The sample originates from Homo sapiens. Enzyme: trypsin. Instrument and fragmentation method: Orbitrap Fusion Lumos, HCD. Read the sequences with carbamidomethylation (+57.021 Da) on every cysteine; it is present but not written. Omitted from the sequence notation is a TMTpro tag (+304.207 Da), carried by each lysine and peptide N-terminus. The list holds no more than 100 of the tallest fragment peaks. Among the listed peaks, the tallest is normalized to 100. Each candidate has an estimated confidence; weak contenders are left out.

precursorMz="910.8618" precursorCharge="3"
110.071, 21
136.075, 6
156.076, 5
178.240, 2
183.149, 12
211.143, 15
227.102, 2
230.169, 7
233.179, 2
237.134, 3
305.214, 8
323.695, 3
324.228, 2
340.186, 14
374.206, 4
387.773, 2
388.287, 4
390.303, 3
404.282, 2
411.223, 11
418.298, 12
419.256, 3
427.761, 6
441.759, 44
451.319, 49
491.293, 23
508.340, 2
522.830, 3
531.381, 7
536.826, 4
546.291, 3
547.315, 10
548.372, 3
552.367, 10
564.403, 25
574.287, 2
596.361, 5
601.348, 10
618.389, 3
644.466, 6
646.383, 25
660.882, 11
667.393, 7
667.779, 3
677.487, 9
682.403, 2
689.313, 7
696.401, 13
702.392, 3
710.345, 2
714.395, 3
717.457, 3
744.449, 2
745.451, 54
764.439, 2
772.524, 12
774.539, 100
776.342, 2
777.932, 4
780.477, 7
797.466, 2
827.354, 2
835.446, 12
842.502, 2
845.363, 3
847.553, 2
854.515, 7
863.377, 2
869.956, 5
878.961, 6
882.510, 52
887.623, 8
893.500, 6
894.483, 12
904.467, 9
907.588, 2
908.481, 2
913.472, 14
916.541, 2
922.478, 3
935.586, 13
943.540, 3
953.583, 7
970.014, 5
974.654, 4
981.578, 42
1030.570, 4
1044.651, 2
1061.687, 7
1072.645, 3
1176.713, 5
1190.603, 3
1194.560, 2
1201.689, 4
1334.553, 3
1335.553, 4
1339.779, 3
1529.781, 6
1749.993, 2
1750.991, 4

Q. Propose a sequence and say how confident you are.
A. NQVVHVPLEAYDSSLPLIK
P(correct): 99%

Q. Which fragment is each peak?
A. 110.07 is imm(H), 136.08 is imm(Y), 183.15 is PL-CO internal, 211.14 is PL internal, 237.13 is VH internal, 305.21 is cleaved tag, 324.23 is LPL internal, 340.19 is PLE internal, 387.77 is y4++, 411.22 is PLEA internal, 419.26 is b1, 441.76 is b5++, 451.32 is y1, 491.29 is b6++, 522.83 is y7-NH3++, 547.32 is b2, 564.40 is y2, 574.29 is PLEAY internal, 596.36 is b8++, 618.39 is a3, 646.38 is b3, 660.88 is b9++, 677.49 is y3, 689.31 is PLEAYD internal, 696.40 is b10++, 717.46 is a4, 745.45 is b4, 774.54 is y4, 777.93 is b11++, 835.45 is b12++, 854.52 is a5, 869.96 is b13-H2O++, 878.96 is b13++, 882.51 is b5, 887.62 is y5, 913.47 is b14-H2O++, 922.48 is b14++, 953.58 is a6, 970.01 is b15-H2O++, 974.65 is y6, 981.58 is b6, 1044.65 is y7-NH3, 1061.69 is y7, 1176.71 is y8, 1339.78 is y9, 1749.99 is y13, 1750.99 is y13 iso1
Likely co-fragmented peptide: LLIQYHEPELCSYLDTK, charge 3, m/z 910.83; its peaks: 531.38 is b2, 552.37 is y2, 644.47 is b3, 667.39 is y3, 772.52 is b4, 780.48 is y4, 935.59 is b5, 943.54 is y5, 1030.57 is y6, 1072.65 is b6, 1190.60 is y7, 1201.69 is b7, 1529.78 is y10